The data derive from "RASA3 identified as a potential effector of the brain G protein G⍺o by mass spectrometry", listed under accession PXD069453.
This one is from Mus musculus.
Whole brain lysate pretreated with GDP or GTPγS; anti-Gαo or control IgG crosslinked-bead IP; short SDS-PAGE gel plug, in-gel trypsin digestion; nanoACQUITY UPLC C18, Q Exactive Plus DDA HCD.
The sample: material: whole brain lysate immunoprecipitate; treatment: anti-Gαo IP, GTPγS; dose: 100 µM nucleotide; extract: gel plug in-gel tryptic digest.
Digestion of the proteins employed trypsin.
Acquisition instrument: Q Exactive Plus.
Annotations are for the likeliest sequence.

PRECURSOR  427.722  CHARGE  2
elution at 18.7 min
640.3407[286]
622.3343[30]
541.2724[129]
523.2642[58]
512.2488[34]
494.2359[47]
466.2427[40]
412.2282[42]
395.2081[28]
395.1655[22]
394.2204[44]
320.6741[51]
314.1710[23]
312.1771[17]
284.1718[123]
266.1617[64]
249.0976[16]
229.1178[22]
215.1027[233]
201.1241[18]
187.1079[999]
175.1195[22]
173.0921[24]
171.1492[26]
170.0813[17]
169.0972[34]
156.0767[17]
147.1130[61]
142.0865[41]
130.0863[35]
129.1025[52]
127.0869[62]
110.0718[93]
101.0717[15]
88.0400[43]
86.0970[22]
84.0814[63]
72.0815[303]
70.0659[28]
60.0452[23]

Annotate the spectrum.
72.0815  imm(V)
84.0814  imm(K-17)
88.0400  a1
101.0717  imm(Q)
110.0718  imm(H)
129.1025  y1-18
130.0863  y1-17
147.1130  y1
187.1079  a2
201.1241  int(VE-28)
215.1027  b2
229.1178  int(VE)
266.1617  y2-18
284.1718  y2
314.1710  b3
320.6741  y5^2+
394.2204  y3-18
395.1655  int(EQH)
395.2081  y3-17
412.2282  y3
494.2359  int(VEQH)
523.2642  y4-18
541.2724  y4
622.3343  y5-18
640.3407  y5

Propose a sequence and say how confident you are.
DVVEQHK
Probability: 99%

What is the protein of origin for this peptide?
Tripartite motif-containing protein 2 (Trim2, Q9ESN6), residues 156 to 162; the same sequence is also encoded elsewhere (other genes: 2).

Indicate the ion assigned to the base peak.
mz=187.1079; ion=a2; description=the first 2 residues (DV), charge 1+, minus CO

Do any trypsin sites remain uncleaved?
Count: 0.

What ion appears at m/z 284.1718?
At m/z 284.1718 the ion is y2, which denotes the last 2 residues (HK), charge 1+.